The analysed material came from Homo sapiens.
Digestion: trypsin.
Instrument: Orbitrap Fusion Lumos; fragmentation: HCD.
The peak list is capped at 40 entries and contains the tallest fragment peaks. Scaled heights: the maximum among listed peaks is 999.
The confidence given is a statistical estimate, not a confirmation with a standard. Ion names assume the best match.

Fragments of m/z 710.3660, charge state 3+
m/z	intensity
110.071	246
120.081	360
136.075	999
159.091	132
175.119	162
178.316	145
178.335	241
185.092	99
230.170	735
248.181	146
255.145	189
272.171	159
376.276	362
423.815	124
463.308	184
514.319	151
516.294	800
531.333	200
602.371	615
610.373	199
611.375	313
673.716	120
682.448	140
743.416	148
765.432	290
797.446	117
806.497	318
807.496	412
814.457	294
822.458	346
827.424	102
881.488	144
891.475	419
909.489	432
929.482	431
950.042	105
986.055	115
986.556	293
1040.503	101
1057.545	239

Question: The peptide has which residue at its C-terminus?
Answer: R, arginine.

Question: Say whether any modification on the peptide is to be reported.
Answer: Yes, it bears a TMT 6/10/11-plex tag on the N-terminus.

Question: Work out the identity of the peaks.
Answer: 120.081 [F immonium] | 136.075 [Y immonium] | 175.119 [y1] | 230.170 [cleaved tag] | 255.145 [y2-NH3] | 272.171 [y2] | 516.294 [y4] | 531.333 [b3] | 602.371 [b4] | 743.416 [y6] | 765.432 [b5] | 814.457 [y7] | 822.458 [b6] | 881.488 [a7] | 891.475 [b7-H2O] | 909.489 [b7] | 929.482 [y8] | 1057.545 [y9]

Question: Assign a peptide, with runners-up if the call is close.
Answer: (tmt)-VTTAYGSYQDANIPFPR, 0.99

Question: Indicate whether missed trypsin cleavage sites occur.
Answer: Count: 0.

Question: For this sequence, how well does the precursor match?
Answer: Computed m/z 710.3670, giving -1.4 ppm error.